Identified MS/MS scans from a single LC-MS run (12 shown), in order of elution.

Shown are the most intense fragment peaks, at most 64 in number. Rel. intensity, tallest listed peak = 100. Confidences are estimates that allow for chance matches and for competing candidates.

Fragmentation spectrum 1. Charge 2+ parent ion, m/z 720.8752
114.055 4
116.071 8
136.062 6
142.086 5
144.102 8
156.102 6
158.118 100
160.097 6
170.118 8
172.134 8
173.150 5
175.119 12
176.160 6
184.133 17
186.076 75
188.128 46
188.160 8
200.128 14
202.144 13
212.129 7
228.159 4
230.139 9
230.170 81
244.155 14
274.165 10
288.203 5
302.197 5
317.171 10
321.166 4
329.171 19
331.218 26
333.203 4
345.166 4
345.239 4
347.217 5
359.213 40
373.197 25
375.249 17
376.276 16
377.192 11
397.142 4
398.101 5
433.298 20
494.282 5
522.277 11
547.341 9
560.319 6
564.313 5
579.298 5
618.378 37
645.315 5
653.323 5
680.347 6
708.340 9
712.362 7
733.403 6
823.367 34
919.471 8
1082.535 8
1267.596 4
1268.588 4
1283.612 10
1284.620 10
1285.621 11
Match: (+229.16)-EYGEDANGK(+229.16) - confident, 99%
Interpreted peaks: 230.170 (tag ion); 331.218 (a1); 359.213 (b1); 376.276 (y1); 433.298 (y2); 494.282 (a2); 522.277 (b2); 547.341 (y3); 579.298 (b3); 618.378 (y4); 680.347 (a4); 708.340 (b4); 712.362 (prec-NH3²⁺); 733.403 (y5); 823.367 (b5); 919.471 (y7); 1082.535 (y8)

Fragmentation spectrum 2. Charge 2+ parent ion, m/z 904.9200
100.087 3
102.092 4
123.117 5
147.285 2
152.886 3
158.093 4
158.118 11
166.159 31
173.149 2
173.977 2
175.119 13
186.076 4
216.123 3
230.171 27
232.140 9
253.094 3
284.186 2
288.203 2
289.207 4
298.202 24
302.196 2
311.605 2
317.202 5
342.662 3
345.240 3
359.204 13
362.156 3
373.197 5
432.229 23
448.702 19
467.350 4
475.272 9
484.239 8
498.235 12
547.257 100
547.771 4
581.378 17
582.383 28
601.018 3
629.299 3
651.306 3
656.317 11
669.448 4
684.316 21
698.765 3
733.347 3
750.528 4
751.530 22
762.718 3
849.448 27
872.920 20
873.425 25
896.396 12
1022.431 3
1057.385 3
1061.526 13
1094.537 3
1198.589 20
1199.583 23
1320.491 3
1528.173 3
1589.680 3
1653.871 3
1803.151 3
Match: (+229.16)-SDDHPDVVYETM(+15.99)R - confident, 99%
Interpreted peaks: 158.093 (y1-NH3); 175.119 (y1); 230.171 (tag ion); 289.207 (a1); 317.202 (b1); 359.204 (y3-CH4SO); 432.229 (b2); 448.702 (b6²⁺); 498.235 (b7²⁺); 547.257 (b3); 547.771 (b8²⁺); 629.299 (b9²⁺); 651.306 (y5-CH4SO); 656.317 (a4); 684.316 (b4); 849.448 (y7-CH4SO); 872.920 (prec-CH4SO²⁺); 873.425 (prec-CH4SO²⁺ 13C); 896.396 (b6); 1061.526 (y9-CH4SO); 1094.537 (b8); 1198.589 (y10-CH4SO); 1199.583 (y10-CH4SO 13C)

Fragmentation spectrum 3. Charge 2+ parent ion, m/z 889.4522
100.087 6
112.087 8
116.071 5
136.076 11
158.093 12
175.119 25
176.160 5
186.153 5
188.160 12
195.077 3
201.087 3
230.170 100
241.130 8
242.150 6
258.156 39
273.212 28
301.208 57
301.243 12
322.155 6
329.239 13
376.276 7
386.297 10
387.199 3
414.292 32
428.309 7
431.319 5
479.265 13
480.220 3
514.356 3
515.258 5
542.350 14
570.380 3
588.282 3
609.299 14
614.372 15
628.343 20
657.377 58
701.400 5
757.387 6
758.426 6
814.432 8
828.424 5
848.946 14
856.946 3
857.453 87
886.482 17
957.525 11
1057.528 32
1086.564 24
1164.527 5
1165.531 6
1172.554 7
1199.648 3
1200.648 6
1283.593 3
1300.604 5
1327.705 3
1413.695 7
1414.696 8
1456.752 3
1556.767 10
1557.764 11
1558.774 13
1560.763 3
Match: (+229.16)-ALQDTQAEIQEM(+15.99)R - confident, 99%
Interpreted peaks: 112.087 (imm(R-NH3)); 158.093 (y1-NH3); 175.119 (y1); 230.170 (tag ion); 258.156 (y2-CH4SO); 273.212 (a1); 301.208 (b1); 322.155 (y2); 386.297 (a2); 387.199 (y3-CH4SO); 414.292 (b2); 514.356 (a3); 515.258 (y4-CH4SO); 542.350 (b3); 628.343 (y5-CH4SO); 657.377 (b4); 757.387 (y6-CH4SO); 758.426 (b5); 828.424 (y7-CH4SO); 857.453 (prec-CH4SO²⁺); 886.482 (b6); 957.525 (b7); 1057.528 (y9-CH4SO); 1086.564 (b8); 1172.554 (y10-CH4SO); 1199.648 (b9); 1327.705 (b10); 1413.695 (y12-CH4SO); 1414.696 (y12-CH4SO 13C); 1456.752 (b11)

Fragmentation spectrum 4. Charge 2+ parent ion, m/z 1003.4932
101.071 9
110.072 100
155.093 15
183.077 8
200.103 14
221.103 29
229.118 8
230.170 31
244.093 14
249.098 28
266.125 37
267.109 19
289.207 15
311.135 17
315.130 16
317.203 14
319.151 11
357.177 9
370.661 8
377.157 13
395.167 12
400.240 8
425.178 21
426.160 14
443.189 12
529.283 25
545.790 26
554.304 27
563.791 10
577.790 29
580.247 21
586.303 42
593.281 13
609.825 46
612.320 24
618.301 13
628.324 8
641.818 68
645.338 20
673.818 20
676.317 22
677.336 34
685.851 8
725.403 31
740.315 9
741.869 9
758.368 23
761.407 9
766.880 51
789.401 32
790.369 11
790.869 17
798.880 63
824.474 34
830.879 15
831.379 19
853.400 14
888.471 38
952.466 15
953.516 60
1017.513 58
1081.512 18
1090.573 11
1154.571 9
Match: (+229.16)-SM(+15.99)EM(+15.99)LVEHQAQDILT - confident, 99%
Interpreted peaks: 101.071 (imm(Q)); 110.072 (imm(H)); 230.170 (tag ion); 289.207 (a1); 317.203 (b1); 400.240 (b2-CH4SO); 529.283 (b3-CH4SO); 593.281 (b3); 673.818 (b9²⁺); 676.317 (b4-CH4SO); 740.315 (b4); 789.401 (b5-CH4SO); 830.879 (b12²⁺); 831.379 (b12²⁺ 13C); 853.400 (b5); 888.471 (b6-CH4SO); 952.466 (b6); 1017.513 (b7-CH4SO); 1081.512 (b7); 1154.571 (b8-CH4SO)

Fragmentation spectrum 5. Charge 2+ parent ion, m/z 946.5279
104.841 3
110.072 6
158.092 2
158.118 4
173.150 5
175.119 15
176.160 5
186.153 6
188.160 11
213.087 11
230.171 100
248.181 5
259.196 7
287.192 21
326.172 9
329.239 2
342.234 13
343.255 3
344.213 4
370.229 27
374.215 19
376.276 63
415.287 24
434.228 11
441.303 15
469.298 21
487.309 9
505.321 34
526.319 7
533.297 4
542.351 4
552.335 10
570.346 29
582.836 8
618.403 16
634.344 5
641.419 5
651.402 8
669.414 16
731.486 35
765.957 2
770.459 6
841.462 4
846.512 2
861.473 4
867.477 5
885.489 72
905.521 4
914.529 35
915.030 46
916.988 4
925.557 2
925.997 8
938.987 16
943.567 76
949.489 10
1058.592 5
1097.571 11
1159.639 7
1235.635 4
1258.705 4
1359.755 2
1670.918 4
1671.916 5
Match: (+229.16)-GM(+15.99)VTVTDPDLIEK(+229.16) - confident, 99%
Interpreted peaks: 230.171 (tag ion); 259.196 (a1); 287.192 (b1); 326.172 (int. PDL); 370.229 (b2-CH4SO); 376.276 (y1); 434.228 (b2); 469.298 (b3-CH4SO); 487.309 (y2-H2O); 505.321 (y2); 533.297 (b3); 570.346 (b4-CH4SO); 618.403 (y3); 634.344 (b4); 669.414 (b5-CH4SO); 731.486 (y4); 770.459 (b6-CH4SO); 846.512 (y5); 885.489 (b7-CH4SO); 914.529 (prec-CH4SO²⁺); 915.030 (prec-CH4SO²⁺ 13C); 925.557 (y6-H2O); 943.567 (y6); 949.489 (b7); 1058.592 (y7); 1097.571 (b9-CH4SO); 1159.639 (y8); 1258.705 (y9); 1359.755 (y10)

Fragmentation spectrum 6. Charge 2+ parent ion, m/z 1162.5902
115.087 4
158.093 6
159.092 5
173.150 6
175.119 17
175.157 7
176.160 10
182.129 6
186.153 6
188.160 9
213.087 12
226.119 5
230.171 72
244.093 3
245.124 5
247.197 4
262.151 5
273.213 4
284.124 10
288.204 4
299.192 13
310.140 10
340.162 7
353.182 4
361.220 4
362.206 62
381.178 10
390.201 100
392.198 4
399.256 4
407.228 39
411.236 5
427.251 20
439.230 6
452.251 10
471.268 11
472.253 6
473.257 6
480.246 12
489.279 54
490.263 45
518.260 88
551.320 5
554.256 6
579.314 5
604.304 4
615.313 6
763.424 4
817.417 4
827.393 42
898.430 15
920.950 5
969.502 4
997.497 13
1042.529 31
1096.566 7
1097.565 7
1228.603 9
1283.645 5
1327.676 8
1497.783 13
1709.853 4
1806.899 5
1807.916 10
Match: (+229.16)-C(+57.02)QPPDAVVWPQNVDQVSR - confident, 99%
Interpreted peaks: 158.093 (y1-NH3); 159.092 (imm(W)); 175.119 (y1); 213.087 (int. PD); 226.119 (int. QP); 230.171 (tag ion); 244.093 (int. DQ); 245.124 (y2-NH3); 262.151 (y2); 284.124 (int. PDA); 310.140 (int. PPD); 340.162 (int. PQN); 361.220 (y3); 362.206 (a1); 381.178 (int. PPDA); 390.201 (b1); 439.230 (int. PQNV); 471.268 (y4-H2O); 472.253 (y4-NH3); 480.246 (int. PPDAV); 489.279 (y4); 490.263 (a2); 518.260 (b2); 554.256 (int. PQNVD); 579.314 (int. PPDAVV); 604.304 (y5); 615.313 (b3); 817.417 (y7); 827.393 (b5); 898.430 (b6); 969.502 (a7); 997.497 (b7); 1042.529 (y9); 1096.566 (b8); 1097.565 (b8 13C); 1228.603 (y10); 1327.676 (y11); 1497.783 (y13); 1709.853 (y15)

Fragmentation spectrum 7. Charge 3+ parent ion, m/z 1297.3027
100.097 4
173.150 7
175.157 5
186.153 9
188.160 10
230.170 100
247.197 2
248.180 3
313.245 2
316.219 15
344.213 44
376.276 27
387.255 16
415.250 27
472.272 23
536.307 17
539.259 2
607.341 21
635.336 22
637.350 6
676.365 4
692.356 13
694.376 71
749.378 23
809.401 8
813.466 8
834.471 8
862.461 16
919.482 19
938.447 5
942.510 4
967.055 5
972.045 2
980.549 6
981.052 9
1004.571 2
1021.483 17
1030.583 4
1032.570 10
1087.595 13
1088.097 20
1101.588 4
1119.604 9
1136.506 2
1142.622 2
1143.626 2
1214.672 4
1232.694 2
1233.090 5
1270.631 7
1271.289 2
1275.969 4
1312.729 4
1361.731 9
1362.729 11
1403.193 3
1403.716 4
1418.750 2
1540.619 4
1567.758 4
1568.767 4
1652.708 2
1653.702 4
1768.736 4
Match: (+229.16)-NAGYGGLGLSIEGPSK(+229.16)VDINC(+57.02)EDM(+15.99)EDGTC(+57.02)K(+229.16) - confident, 99%
Interpreted peaks: 230.170 (tag ion); 316.219 (a1); 344.213 (b1); 376.276 (y1); 387.255 (a2); 415.250 (b2); 472.272 (b3); 536.307 (y2); 607.341 (a4); 635.336 (b4); 637.350 (y3); 676.365 (y4-H2O); 692.356 (b5); 694.376 (y4); 749.378 (b6); 809.401 (y5); 834.471 (a7); 862.461 (b7); 919.482 (b8); 938.447 (y6); 972.045 (b16-NH3²⁺); 980.549 (b16²⁺); 981.052 (b16²⁺ 13C); 1004.571 (a9); 1021.483 (y7-CH4SO); 1032.570 (b9); 1087.595 (b18²⁺); 1088.097 (b18²⁺ 13C); 1101.588 (b10-H2O); 1119.604 (b10); 1136.506 (y8-CH4SO); 1214.672 (b11-H2O); 1232.694 (b11); 1275.969 (prec-CH4SO³⁺); 1361.731 (b12); 1362.729 (b12 13C); 1418.750 (b13); 1652.708 (y12-CH4SO)

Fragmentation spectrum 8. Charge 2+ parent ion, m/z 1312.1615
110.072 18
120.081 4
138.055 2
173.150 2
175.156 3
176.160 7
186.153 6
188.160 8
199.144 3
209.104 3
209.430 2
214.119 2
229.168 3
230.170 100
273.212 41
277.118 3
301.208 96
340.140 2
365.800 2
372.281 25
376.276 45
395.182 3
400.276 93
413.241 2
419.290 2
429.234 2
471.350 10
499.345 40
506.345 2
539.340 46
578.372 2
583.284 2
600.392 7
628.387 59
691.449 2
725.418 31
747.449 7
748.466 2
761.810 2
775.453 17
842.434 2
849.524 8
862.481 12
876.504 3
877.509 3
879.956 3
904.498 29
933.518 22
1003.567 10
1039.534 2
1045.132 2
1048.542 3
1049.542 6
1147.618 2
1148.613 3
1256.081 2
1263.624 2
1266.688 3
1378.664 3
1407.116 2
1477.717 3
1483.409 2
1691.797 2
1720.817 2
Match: (+229.16)-AVVEFEVNEDDVDAHWYK(+229.16) - confident, 99%
Interpreted peaks: 110.072 (imm(H)); 120.081 (imm(F)); 199.144 (int. VV); 209.104 (int. AH); 214.119 (int. VN); 230.170 (tag ion); 273.212 (a1); 277.118 (int. EF); 301.208 (b1); 372.281 (a2); 376.276 (y1); 395.182 (int. AHW); 400.276 (b2); 471.350 (a3); 499.345 (b3); 539.340 (y2); 600.392 (a4); 628.387 (b4); 725.418 (y3); 775.453 (b5); 862.481 (y4); 876.504 (a6); 877.509 (a6 13C); 904.498 (b6); 933.518 (y5); 1003.567 (b7); 1048.542 (y6); 1147.618 (y7)

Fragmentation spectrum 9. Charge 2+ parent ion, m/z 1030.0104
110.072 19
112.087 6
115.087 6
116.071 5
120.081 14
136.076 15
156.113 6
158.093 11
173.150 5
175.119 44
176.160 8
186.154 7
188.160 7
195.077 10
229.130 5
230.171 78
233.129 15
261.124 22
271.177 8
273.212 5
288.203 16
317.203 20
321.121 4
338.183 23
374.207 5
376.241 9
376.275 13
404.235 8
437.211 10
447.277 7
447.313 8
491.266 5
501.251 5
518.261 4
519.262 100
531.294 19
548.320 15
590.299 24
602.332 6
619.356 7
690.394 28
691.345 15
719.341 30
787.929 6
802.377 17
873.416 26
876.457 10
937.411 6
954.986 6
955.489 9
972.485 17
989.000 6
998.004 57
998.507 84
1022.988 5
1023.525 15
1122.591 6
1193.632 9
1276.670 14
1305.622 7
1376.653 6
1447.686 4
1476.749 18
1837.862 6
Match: (+229.16)-SSDAEM(+15.99)AVFGEAAPYLR - confident, 99%
Interpreted peaks: 112.087 (imm(R-NH3)); 120.081 (imm(F)); 136.076 (imm(Y)); 158.093 (y1-NH3); 175.119 (y1); 230.171 (tag ion); 233.129 (int. PY-CO); 261.124 (int. PY); 271.177 (y2-NH3); 288.203 (y2); 317.203 (b1); 374.207 (int. PYL); 376.241 (a2); 404.235 (b2); 491.266 (a3); 501.251 (b3-H2O); 519.262 (b3); 531.294 (y4-NH3); 548.320 (y4); 590.299 (b4); 602.332 (y5-NH3); 619.356 (y5); 690.394 (y6); 691.345 (a5); 719.341 (b5); 802.377 (b6-CH4SO); 873.416 (b7-CH4SO); 876.457 (y8); 937.411 (b7); 972.485 (b8-CH4SO); 998.004 (prec-CH4SO²⁺); 998.507 (prec-CH4SO²⁺ 13C); 1023.525 (y9); 1122.591 (y10); 1193.632 (y11); 1276.670 (y12-CH4SO); 1305.622 (b11-CH4SO); 1376.653 (b12-CH4SO); 1447.686 (b13-CH4SO); 1476.749 (y14-CH4SO)

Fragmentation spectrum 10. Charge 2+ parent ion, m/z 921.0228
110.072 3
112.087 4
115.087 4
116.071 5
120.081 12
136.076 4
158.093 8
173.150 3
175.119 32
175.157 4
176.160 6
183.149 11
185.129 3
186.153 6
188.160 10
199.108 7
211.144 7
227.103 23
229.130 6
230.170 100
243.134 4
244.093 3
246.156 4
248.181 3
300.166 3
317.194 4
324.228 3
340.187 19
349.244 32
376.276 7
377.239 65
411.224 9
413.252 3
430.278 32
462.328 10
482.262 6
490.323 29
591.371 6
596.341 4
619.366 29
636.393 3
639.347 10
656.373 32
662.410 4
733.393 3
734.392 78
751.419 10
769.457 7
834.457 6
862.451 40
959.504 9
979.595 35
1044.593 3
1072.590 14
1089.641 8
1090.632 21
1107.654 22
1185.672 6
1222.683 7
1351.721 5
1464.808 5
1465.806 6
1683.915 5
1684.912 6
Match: (+229.16)-FLEDQPIIPELAAR - confident, 99%
Interpreted peaks: 112.087 (imm(R-NH3)); 120.081 (imm(F)); 158.093 (y1-NH3); 175.119 (y1); 183.149 (int. PI-CO); 185.129 (int. LA); 199.108 (int. PE-CO); 211.144 (int. PI); 227.103 (int. PE); 229.130 (y2-NH3); 230.170 (tag ion); 243.134 (int. LE); 244.093 (int. DQ); 246.156 (y2); 300.166 (y3-NH3); 317.194 (y3); 324.228 (int. PII); 340.187 (int. IPE); 349.244 (a1); 377.239 (b1); 411.224 (int. PELA); 413.252 (y4-NH3); 430.278 (y4); 462.328 (a2); 482.262 (int. PELAA); 490.323 (b2); 591.371 (a3); 619.366 (b3); 639.347 (y6-NH3); 656.373 (y6); 734.392 (b4); 769.457 (y7); 834.457 (a5); 862.451 (b5); 959.504 (b6); 979.595 (y9); 1044.593 (a7); 1072.590 (b7); 1089.641 (y10-H2O); 1090.632 (y10-NH3); 1107.654 (y10); 1185.672 (b8); 1222.683 (y11); 1351.721 (y12); 1464.808 (y13); 1465.806 (y13 13C)

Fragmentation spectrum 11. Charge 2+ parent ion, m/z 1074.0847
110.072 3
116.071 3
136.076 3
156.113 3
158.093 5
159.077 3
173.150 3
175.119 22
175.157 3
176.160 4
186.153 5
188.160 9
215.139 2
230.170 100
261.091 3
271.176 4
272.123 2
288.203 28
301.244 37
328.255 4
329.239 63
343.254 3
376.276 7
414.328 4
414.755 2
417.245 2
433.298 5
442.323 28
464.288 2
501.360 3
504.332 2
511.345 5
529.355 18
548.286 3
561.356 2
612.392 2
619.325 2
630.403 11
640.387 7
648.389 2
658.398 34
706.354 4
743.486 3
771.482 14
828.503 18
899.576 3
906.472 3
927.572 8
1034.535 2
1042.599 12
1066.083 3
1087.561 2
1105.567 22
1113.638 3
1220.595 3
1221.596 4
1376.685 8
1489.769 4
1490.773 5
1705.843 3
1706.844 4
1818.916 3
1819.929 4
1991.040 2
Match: (+229.16)-VLSELGVDAQSLSAMEIR - confident, 99%
Interpreted peaks: 158.093 (y1-NH3); 159.077 (int. SA); 175.119 (y1); 230.170 (tag ion); 261.091 (int. ME); 271.176 (y2-NH3); 272.123 (int. GVD); 288.203 (y2); 301.244 (a1); 329.239 (b1); 414.328 (a2); 417.245 (y3); 442.323 (b2); 501.360 (a3); 511.345 (b3-H2O); 529.355 (b3); 548.286 (y4); 619.325 (y5); 630.403 (a4); 640.387 (b4-H2O); 658.398 (b4); 706.354 (y6); 743.486 (a5); 771.482 (b5); 828.503 (b6); 899.576 (a7); 906.472 (y8); 927.572 (b7); 1034.535 (y9); 1042.599 (b8); 1087.561 (y10-H2O); 1105.567 (y10); 1113.638 (b9); 1220.595 (y11); 1221.596 (y11 13C); 1376.685 (y13); 1489.769 (y14); 1490.773 (y14 13C); 1705.843 (y16); 1706.844 (y16 13C); 1818.916 (y17); 1819.929 (y17 13C)

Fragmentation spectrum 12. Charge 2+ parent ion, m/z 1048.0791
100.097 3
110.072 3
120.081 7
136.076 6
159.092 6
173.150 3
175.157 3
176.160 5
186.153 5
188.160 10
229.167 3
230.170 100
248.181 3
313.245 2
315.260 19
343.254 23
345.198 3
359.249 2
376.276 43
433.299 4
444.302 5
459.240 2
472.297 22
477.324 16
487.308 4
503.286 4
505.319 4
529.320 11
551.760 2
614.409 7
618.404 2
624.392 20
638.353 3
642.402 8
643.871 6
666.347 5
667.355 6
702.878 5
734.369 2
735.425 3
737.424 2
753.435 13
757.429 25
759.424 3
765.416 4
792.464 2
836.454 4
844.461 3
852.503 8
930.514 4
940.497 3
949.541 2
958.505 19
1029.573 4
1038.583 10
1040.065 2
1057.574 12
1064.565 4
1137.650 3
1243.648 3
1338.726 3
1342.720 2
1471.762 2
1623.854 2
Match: (+229.16)-IEGLDSNVWVEFTK(+229.16) - confident, 99%
Interpreted peaks: 120.081 (imm(F)); 159.092 (imm(W)); 230.170 (tag ion); 315.260 (a1); 343.254 (b1); 359.249 (y1-NH3); 376.276 (y1); 444.302 (a2); 472.297 (b2); 477.324 (y2); 529.320 (b3); 614.409 (a4); 624.392 (y3); 642.402 (b4); 735.425 (y4-H2O); 753.435 (y4); 757.429 (b5); 844.461 (b6); 852.503 (y5); 930.514 (a7); 940.497 (b7-H2O); 958.505 (b7); 1029.573 (a8); 1038.583 (y6); 1057.574 (b8); 1137.650 (y7); 1243.648 (b9); 1338.726 (y9); 1342.720 (b10); 1471.762 (b11); 1623.854 (y12)

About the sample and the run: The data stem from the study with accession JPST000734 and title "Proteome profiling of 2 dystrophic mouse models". The sample was obtained from Mus musculus. Recorded for this sample: strain: C57BL/6 background; material: tibialis anterior muscle; health: mixed: healthy and Duchenne muscular dystrophy models; multiplexed genotypes: wild type, mdx, mdx52 (3 mice each); fraction: IEF fraction 22. Digestion was done with trypsin. MS2 spectra: HCD, acquired on Q Exactive.